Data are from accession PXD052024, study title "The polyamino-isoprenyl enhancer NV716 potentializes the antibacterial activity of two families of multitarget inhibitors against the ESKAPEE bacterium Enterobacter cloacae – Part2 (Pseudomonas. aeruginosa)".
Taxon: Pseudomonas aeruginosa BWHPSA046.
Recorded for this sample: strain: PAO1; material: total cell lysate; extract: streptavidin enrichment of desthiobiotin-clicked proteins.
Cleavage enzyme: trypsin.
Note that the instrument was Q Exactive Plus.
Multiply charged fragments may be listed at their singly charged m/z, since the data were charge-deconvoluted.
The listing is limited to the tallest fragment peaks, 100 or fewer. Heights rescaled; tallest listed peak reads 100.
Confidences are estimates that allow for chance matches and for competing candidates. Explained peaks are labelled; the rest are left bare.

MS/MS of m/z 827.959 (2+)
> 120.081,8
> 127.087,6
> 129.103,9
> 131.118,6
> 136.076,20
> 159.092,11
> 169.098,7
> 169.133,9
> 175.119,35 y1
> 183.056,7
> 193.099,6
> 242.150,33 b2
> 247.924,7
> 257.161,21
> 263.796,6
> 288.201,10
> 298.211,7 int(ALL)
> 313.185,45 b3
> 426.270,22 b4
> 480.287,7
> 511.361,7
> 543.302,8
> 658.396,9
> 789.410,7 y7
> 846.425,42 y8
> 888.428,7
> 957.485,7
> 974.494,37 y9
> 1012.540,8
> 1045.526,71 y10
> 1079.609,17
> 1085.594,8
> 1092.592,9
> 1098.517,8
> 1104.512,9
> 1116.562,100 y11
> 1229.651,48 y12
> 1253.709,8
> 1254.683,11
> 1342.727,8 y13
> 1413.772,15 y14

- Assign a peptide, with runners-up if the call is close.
  LQALLAAQGGELSVER, very high